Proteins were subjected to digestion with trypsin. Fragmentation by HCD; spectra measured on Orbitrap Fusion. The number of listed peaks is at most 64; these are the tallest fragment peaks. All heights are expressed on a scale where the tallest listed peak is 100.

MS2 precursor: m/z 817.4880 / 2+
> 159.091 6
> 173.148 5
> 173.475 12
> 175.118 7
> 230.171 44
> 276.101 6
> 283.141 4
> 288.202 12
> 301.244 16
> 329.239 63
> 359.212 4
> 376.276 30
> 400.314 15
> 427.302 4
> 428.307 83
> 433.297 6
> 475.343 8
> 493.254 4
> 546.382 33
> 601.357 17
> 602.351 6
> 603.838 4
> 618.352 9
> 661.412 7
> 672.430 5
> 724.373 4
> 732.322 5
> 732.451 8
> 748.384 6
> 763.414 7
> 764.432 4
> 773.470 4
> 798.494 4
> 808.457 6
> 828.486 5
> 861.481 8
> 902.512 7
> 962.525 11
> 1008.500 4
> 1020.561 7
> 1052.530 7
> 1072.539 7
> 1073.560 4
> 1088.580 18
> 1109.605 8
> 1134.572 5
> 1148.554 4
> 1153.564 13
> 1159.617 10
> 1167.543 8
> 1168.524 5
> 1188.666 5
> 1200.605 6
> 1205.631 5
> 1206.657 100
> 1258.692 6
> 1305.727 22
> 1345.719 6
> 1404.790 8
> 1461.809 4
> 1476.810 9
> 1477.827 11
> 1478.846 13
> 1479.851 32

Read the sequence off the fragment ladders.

The 2+ precursor at m/z 817.4880 corresponds to a neutral mass of 1632.961 Da.

y series read C-terminus first; origin at water plus a proton (19.018):
y1 376.276: +357.258 = K(+229.16)
y2 475.343: +99.067 = V
y3 546.382: +71.039 = A
y4 661.412: +115.030 = D
y5 732.451: +71.039 = A
y6 861.481: +129.030 = E
y7 962.525: +101.044 = T
y8 1109.605: +147.080 = F
y9 1206.657: +97.052 = P
y10 1305.727: +99.070 = V
MH+ exceeds the last y ion by 328.24, corresponding to V with the terminal +229.16

b series read N-terminus first; origin at a proton (1.007):
b1 329.239: +328.232 = V with the terminal +229.16
b2 428.307: +99.068 = V
b4 672.430: +244.123 = maybe F + P, or L/I + M; order not shown
b5 773.470: +101.040 = T
b6 902.512: +129.042 = E
b? 1088.580: +186.068 = maybe W, or A + D, or E + G; order not shown
b? 1159.617: +71.037 = A
b? 1258.692: +99.075 = V
Gap between the last b ion and the whole peptide (MH+, less water): 357.27 = K(+229.16)

The sequence assigned to this spectrum is [+229.1629]-VVPFTEADAVK[+229.1629], and its computed mass is 1632.949 Da.

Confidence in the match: probable
Peak labels: y1 (376.276), y2 (475.343), y3 (546.382), y4 (661.412), y5 (732.451), y6 (861.481), y7 (962.525), y8 (1109.605), y9 (1206.657), y9^2+ (603.838), y10 (1305.727), b1 (329.239), b2 (428.307), b4 (672.430), b5 (773.470), b6 (902.512), b8 (1088.580), b9 (1159.617), b10 (1258.692), y9-H2O (1188.666), a1 (301.244), a2 (400.314), tag ion (230.171)